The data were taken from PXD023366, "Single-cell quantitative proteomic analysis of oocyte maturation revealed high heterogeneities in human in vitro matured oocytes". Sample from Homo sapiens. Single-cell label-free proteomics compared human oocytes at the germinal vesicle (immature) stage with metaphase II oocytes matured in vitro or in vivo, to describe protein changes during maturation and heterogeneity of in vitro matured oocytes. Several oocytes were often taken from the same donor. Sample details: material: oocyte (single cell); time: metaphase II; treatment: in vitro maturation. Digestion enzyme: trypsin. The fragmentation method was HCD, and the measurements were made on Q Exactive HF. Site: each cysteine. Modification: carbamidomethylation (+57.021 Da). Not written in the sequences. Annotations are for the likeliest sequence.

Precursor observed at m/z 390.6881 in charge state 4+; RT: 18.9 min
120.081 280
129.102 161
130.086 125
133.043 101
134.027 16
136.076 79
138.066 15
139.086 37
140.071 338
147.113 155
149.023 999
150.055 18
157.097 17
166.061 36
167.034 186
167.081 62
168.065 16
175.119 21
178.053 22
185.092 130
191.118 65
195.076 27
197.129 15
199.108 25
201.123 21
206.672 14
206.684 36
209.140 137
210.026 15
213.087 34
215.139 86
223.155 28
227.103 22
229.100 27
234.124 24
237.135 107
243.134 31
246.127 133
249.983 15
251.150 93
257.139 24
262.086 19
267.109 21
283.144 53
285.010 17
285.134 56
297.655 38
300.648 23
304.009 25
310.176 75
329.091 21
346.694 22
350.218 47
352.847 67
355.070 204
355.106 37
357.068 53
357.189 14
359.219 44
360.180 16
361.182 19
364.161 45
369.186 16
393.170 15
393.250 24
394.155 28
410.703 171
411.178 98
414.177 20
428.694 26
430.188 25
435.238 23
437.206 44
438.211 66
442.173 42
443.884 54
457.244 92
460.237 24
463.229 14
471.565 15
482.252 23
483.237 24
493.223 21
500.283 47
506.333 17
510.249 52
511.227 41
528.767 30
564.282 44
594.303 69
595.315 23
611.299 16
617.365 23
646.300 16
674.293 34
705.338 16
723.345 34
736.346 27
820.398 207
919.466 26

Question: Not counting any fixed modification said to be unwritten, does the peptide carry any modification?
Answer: No modification to report.

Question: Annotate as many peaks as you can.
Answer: {"y1+ +K": 147.113, "y2+ +Y": 310.176, "y3+ +F": 457.244, "y4+ +H": 594.303, "y4++": 297.655, "y5+ +E": 723.345, "y6+ +P": 820.398, "y6++": 410.703, "y7+ +V": 919.466, "y7++": 460.237, "y8++ +H": 528.767, "y8+++": 352.847, "y10+++ +CL": 443.884, "y1-H2O+": 129.102, "y1-NH3+": 130.086, "y5-H2O+": 705.338, "b2-H2O+": 213.087, "internal LHV": 350.218, "internal PEH": 364.161, "internal CLH": 411.178, "internal EHF": 414.177, "internal HVPE": 463.229, "internal CLHV": 510.249, "internal PEHF": 511.227, "internal PEHFY": 674.293, "immonium F": 120.081, "immonium C(cam)": 133.043, "immonium Y": 136.076}

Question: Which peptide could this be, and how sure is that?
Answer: ETCLHVPEHFYK [firm]

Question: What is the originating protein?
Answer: NACHT, LRR and PYD domains-containing protein 9 (NLRP9, Q7RTR0), residues 114 to 125.

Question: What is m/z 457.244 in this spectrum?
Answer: The ion observed at m/z 457.244 is y3+. It represents the last 3 residues (FYK), charge 1+.